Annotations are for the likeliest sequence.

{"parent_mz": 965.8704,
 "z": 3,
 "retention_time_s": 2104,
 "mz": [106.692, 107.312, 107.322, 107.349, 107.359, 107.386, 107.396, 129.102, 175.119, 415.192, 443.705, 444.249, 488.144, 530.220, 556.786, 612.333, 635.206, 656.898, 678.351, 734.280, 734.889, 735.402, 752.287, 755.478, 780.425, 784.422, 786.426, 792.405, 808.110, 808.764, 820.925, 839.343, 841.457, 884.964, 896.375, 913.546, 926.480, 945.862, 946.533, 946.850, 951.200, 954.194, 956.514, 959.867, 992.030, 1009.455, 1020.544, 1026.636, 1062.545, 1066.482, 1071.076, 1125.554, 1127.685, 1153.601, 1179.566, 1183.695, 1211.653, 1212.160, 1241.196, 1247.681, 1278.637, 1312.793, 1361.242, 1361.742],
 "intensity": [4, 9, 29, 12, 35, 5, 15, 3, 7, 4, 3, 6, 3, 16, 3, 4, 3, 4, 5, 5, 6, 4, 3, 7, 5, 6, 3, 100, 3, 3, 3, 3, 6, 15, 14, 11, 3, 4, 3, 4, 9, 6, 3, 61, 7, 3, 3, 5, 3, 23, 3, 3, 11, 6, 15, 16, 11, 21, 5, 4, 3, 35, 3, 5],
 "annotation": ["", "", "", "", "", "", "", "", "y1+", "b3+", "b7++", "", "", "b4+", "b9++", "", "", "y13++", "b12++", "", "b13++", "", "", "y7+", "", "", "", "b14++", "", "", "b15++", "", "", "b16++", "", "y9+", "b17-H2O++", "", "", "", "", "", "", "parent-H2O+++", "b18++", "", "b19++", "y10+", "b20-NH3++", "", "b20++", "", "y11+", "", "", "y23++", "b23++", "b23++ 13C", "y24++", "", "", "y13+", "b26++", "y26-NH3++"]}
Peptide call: REEDRAEILSGVLDGKTLGTPIAISVR (0.99)
Mods: none; Chemical formula: C124H215N37O42; Mass error: +2.4 ppm; Intensity explained: 58%; Protein's organism: Akkermansia muciniphila; Order taken from the database: R1-E3, R5-E7, S10-V12, P21-A23, I24-V26
Another precursor seems to contribute: ETGCDFVIGLGGGSSMDSAK (2+, m/z 965.93): b7+ 752.287, y10+ 896.375, y12+ 1066.482, y13+ 1179.566, y14+ 1278.637

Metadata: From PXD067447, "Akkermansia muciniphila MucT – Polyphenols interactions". In terms of species, the sample is from Akkermansia muciniphila ATCC BAA-835. Experimental condition: strain: MucT (ATCC BAA-835); material: cells; medium: basal medium; treatment: vehicle control; time: 12 h. The digestion used trypsin. Mass spectrometer: Orbitrap Exploris 480. Fragmentation method: HCD.